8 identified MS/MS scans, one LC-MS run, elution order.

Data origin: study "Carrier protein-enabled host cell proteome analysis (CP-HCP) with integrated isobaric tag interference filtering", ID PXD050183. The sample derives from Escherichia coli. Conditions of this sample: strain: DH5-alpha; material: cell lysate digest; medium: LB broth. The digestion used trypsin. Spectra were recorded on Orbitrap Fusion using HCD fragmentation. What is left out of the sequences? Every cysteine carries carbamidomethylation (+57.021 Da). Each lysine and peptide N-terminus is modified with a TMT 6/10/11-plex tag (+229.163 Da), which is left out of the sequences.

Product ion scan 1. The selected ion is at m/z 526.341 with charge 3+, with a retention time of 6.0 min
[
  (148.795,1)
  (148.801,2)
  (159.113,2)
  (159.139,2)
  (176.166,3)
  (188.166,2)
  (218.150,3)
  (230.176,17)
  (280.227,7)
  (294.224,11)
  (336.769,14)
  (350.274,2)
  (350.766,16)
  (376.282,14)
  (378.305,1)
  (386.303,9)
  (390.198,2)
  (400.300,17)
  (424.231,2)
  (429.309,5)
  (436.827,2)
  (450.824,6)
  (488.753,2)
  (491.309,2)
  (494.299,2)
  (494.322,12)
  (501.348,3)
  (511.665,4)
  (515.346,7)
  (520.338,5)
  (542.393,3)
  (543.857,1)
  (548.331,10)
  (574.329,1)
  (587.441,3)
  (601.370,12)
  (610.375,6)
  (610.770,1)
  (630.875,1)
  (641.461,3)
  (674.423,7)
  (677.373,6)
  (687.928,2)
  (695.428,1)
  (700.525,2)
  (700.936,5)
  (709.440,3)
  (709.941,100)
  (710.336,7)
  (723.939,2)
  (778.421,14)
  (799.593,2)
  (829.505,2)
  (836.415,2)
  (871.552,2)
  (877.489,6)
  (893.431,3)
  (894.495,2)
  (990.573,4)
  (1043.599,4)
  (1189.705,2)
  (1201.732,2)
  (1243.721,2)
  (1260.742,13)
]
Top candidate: KIVTEGDK (confidence 0.99)
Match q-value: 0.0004
From protein: Stationary-phase-induced ribosome-associated protein (sra, P68193)
Measured neutral mass: 1576.001 Da
Ions assigned: 376.28 [y1] | 491.31 [y2] | 548.33 [y3] | 677.37 [y4] | 778.42 [y5] | 877.49 [y6] | 990.57 [y7] | 587.44 [b1] | 294.22 [b1(2+)] | 700.53 [b2] | 350.77 [b2(2+)] | 799.59 [b3] | 400.30 [b3(2+)] | 450.82 [b4(2+)] | 515.35 [b5(2+)] | 543.86 [b6(2+)] | 1201.73 [b7] | 601.37 [b7(2+)] | 520.34 [precursor-H2O(3+)]

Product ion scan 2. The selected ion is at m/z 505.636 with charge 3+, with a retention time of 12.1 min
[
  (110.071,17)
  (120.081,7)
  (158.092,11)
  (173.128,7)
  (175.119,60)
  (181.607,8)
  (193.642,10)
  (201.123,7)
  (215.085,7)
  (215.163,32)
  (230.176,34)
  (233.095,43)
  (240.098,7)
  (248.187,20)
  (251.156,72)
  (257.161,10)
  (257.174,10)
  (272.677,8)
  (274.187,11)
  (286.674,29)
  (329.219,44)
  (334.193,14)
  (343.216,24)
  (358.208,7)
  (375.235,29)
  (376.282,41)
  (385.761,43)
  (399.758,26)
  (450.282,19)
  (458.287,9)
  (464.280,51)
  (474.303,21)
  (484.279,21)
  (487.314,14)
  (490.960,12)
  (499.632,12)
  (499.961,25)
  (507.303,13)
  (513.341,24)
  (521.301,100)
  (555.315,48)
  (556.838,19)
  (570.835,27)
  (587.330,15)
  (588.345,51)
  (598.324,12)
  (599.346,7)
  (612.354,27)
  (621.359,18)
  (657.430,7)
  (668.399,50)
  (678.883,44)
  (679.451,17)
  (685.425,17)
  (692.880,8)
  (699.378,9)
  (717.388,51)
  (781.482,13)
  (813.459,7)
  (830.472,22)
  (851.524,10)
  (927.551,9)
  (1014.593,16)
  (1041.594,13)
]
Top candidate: RDALLENVTVR (confidence 0.99)
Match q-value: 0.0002
From protein: Phosphoenolpyruvate carboxykinase (ATP) (pckA, Q8X733)
Measured neutral mass: 1513.886 Da
Ions assigned: 175.12 [y1] | 274.19 [y2] | 375.24 [y3] | 474.30 [y4] | 588.35 [y5] | 717.39 [y6] | 830.47 [y7] | 1014.59 [y9] | 193.64 [b1(2+)] | 251.16 [b2(2+)] | 286.67 [b3(2+)] | 685.43 [b4] | 343.22 [b4(2+)] | 399.76 [b5(2+)] | 927.55 [b6] | 464.28 [b6(2+)] | 1041.59 [b7] | 521.30 [b7(2+)] | 570.84 [b8(2+)] | 621.36 [b9(2+)] | 158.09 [y1-NH3] | 257.16 [y2-NH3] | 358.21 [y3-NH3] | 699.38 [y6-H2O] | 813.46 [y7-NH3] | 484.28 [b2-NH3] | 555.32 [b3-NH3] | 668.40 [b4-NH3] | 781.48 [b5-NH3] | 612.35 [b9-H2O(2+)] | 657.43 [a4] | 499.63 [precursor-H2O(3+)] | 499.96 [precursor-NH3(3+)] | 173.13 [internal-VT-CO] | 201.12 [internal-VT]

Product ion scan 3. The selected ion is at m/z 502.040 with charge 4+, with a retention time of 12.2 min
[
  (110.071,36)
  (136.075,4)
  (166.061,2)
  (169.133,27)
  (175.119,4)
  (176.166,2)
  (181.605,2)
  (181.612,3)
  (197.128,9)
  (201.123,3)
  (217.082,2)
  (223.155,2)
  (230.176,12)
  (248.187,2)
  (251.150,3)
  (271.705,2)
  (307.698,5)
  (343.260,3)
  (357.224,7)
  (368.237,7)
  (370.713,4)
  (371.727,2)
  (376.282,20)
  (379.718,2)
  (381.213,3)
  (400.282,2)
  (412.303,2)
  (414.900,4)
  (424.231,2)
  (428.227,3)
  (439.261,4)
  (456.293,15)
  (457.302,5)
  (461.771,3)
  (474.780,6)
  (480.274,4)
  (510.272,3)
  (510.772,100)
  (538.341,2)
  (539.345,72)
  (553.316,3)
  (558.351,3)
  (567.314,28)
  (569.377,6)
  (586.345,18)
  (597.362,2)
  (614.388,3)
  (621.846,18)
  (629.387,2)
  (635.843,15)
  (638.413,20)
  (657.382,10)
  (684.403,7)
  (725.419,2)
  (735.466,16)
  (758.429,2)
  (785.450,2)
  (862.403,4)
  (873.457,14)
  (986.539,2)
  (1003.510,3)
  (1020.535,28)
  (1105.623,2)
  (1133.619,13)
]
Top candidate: LRDQYDLHPVYK (confidence 0.99)
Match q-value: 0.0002
From protein: Carbamoyl phosphate synthase large chain (carB, P63737)
Measured neutral mass: 2004.131 Da
Ions assigned: 376.28 [y1] | 539.35 [y2] | 638.41 [y3] | 735.47 [y4] | 368.24 [y4(2+)] | 343.26 [b1] | 614.39 [b3] | 307.70 [b3(2+)] | 371.73 [b4(2+)] | 1020.54 [b6] | 510.77 [b6(2+)] | 1133.62 [b7] | 567.31 [b7(2+)] | 635.84 [b8(2+)] | 424.23 [b8(3+)] | 597.36 [b3-NH3] | 725.42 [b4-NH3] | 1003.51 [b6-NH3] | 1105.62 [a7] | 169.13 [internal-PV-CO] | 197.13 [internal-PV] | 223.16 [internal-LH-CO] | 251.15 [internal-LH] | 110.07 [H immonium] | 136.08 [Y immonium]

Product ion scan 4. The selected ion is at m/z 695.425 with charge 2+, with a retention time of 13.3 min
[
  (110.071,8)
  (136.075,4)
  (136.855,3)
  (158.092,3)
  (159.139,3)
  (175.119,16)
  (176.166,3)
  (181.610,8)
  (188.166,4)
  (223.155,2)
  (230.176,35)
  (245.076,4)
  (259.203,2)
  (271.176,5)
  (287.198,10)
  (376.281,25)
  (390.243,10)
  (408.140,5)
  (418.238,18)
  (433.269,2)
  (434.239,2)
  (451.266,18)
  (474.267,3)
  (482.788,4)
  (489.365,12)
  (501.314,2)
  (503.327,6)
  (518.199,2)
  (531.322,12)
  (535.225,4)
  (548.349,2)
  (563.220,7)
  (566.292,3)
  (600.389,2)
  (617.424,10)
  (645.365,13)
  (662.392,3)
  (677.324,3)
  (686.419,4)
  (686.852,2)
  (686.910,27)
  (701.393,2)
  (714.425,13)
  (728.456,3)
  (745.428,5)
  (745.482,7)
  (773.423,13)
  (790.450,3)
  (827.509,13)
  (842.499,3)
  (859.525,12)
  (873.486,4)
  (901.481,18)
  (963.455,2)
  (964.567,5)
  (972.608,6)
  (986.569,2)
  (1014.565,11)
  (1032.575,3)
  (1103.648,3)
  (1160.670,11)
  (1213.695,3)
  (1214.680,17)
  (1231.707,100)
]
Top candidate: GMLNQQLK (confidence 0.99)
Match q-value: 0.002
From protein: Uncharacterized protein YhhA (yhhA, P0ADX7)
Measured neutral mass: 1388.835 Da
Ions assigned: 376.28 [y1] | 489.37 [y2] | 617.42 [y3] | 745.48 [y4] | 859.53 [y5] | 972.61 [y6] | 1103.65 [y7] | 287.20 [b1] | 418.24 [b2] | 531.32 [b3] | 645.37 [b4] | 773.42 [b5] | 901.48 [b6] | 1014.57 [b7] | 600.39 [y3-NH3] | 728.46 [y4-NH3] | 842.50 [y5-NH3] | 259.20 [a1] | 390.24 [a2] | 503.33 [a3] | 745.43 [a5] | 873.49 [a6] | 986.57 [a7] | 686.42 [precursor-H2O(2+)] | 686.91 [precursor-NH3(2+)]

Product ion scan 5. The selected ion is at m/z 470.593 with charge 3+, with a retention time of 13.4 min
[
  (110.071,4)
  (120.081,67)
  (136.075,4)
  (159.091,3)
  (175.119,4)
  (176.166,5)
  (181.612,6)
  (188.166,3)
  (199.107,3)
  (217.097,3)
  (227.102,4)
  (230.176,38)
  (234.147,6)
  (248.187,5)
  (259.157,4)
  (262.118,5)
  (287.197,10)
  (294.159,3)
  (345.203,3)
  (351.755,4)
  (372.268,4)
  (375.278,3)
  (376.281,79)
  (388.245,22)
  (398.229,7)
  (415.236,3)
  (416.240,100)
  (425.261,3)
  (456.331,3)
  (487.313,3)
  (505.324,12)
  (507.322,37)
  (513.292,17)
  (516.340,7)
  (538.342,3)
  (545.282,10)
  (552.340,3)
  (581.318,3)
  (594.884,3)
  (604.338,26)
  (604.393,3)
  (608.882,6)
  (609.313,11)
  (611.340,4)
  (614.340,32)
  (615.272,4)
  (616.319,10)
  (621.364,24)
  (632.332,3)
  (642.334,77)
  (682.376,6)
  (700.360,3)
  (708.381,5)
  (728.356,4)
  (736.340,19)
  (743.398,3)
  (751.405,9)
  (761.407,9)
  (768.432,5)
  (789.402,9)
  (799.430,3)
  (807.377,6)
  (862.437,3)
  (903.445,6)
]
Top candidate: GEPEFNMK (confidence 0.99)
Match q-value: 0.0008
From protein: Protein YhjJ (yhjJ, P37648)
Measured neutral mass: 1408.757 Da
Ions assigned: 376.28 [y1] | 507.32 [y2] | 621.36 [y3] | 768.43 [y4] | 287.20 [b1] | 416.24 [b2] | 513.29 [b3] | 642.33 [b4] | 789.40 [b5] | 903.45 [b6] | 604.34 [y3-NH3] | 751.41 [y4-NH3] | 398.23 [b2-H2O] | 388.25 [a2] | 614.34 [a4] | 761.41 [a5] | 120.08 [F immonium]

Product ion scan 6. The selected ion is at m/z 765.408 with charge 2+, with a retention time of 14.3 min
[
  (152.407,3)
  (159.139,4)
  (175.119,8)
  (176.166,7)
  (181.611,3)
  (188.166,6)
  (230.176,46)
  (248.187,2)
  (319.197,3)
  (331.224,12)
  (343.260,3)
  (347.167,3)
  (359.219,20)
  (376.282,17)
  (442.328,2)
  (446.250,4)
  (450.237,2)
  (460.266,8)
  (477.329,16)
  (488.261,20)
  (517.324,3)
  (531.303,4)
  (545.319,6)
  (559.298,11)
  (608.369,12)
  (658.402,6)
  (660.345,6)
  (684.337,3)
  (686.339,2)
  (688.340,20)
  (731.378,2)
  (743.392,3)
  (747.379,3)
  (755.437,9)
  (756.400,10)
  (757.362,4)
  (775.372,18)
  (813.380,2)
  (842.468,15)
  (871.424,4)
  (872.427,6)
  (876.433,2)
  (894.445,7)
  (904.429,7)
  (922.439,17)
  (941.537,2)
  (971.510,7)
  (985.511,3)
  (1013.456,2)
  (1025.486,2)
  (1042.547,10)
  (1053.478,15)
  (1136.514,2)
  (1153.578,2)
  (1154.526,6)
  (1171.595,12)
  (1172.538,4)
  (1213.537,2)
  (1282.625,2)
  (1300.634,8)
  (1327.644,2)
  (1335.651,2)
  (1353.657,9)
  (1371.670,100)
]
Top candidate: EEAESFMTK (confidence 0.99)
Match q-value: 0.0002
From protein: UPF0381 protein YiiS (yiiS, P32162)
Measured neutral mass: 1528.801 Da
Ions assigned: 376.28 [y1] | 477.33 [y2] | 608.37 [y3] | 755.44 [y4] | 842.47 [y5] | 971.51 [y6] | 1042.55 [y7] | 1171.60 [y8] | 359.22 [b1] | 488.26 [b2] | 559.30 [b3] | 688.34 [b4] | 775.37 [b5] | 922.44 [b6] | 1053.48 [b7] | 1154.53 [b8] | 1153.58 [y8-H2O] | 757.36 [b5-H2O] | 904.43 [b6-H2O] | 1136.51 [b8-H2O] | 331.22 [a1] | 460.27 [a2] | 531.30 [a3] | 660.35 [a4] | 747.38 [a5] | 894.45 [a6] | 1025.49 [a7] | 756.40 [precursor-H2O(2+)]

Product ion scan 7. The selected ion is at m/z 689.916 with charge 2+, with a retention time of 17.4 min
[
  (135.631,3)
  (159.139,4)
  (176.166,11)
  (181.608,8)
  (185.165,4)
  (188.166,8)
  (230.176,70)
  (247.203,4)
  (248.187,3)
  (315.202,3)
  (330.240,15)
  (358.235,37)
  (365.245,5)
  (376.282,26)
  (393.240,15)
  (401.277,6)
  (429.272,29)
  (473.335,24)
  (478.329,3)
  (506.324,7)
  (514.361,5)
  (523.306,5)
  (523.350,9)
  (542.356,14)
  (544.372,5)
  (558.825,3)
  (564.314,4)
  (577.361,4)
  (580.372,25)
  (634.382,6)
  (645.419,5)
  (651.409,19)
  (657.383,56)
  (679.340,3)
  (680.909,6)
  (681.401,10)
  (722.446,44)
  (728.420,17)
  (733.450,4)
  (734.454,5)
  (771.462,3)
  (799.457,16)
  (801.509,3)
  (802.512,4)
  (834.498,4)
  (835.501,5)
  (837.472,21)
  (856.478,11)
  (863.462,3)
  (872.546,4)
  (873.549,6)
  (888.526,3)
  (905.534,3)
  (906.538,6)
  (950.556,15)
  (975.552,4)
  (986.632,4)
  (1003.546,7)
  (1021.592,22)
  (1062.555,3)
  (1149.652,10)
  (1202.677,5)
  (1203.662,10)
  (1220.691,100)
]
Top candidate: QALDAAGFK (confidence 0.99)
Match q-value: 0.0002
From protein: Delta-aminolevulinic acid dehydratase (hemB, P0ACB2)
Measured neutral mass: 1377.817 Da
Ions assigned: 376.28 [y1] | 523.35 [y2] | 580.37 [y3] | 651.41 [y4] | 722.45 [y5] | 837.47 [y6] | 950.56 [y7] | 1021.59 [y8] | 358.24 [b1] | 429.27 [b2] | 542.36 [b3] | 657.38 [b4] | 728.42 [b5] | 799.46 [b6] | 856.48 [b7] | 1003.55 [b8] | 506.32 [y2-NH3] | 634.38 [y4-NH3] | 330.24 [a1] | 401.28 [a2] | 514.36 [a3] | 771.46 [a6] | 975.55 [a8] | 680.91 [precursor-H2O(2+)] | 681.40 [precursor-NH3(2+)]

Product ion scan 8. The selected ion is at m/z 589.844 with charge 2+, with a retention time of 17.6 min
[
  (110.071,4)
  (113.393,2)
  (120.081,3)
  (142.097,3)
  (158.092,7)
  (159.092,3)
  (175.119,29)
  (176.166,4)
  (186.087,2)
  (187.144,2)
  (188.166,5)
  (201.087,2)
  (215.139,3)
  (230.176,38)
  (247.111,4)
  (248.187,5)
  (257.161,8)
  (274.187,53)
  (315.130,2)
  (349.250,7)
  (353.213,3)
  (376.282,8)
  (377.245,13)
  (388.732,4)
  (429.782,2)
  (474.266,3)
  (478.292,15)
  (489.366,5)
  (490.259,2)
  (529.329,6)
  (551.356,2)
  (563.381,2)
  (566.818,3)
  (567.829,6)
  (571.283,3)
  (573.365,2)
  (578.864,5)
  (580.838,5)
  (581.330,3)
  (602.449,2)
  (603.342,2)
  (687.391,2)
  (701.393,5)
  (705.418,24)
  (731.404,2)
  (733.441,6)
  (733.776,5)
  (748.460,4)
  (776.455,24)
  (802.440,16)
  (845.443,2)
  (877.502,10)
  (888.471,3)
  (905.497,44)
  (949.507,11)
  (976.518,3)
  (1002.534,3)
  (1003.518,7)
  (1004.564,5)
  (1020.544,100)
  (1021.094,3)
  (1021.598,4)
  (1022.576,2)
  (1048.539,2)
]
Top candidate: FTINAEVR (confidence 0.98)
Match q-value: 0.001
From protein: Large ribosomal subunit protein bL25 (rplY, Q8XE69)
Measured neutral mass: 1177.673 Da
Ions assigned: 175.12 [y1] | 274.19 [y2] | 474.27 [y4] | 701.39 [y6] | 802.44 [y7] | 377.25 [b1] | 478.29 [b2] | 705.42 [b4] | 776.46 [b5] | 905.50 [b6] | 1004.56 [b7] | 158.09 [y1-NH3] | 257.16 [y2-NH3] | 571.28 [y5-NH3] | 573.37 [b3-H2O] | 687.39 [b4-H2O] | 888.47 [b6-NH3] | 349.25 [a1] | 563.38 [a3] | 748.46 [a5] | 877.50 [a6] | 580.84 [precursor-H2O(2+)] | 581.33 [precursor-NH3(2+)] | 186.09 [internal-NA] | 187.14 [internal-TI-CO] | 201.09 [internal-AE] | 215.14 [internal-TI] | 315.13 [internal-NAE] | 120.08 [F immonium]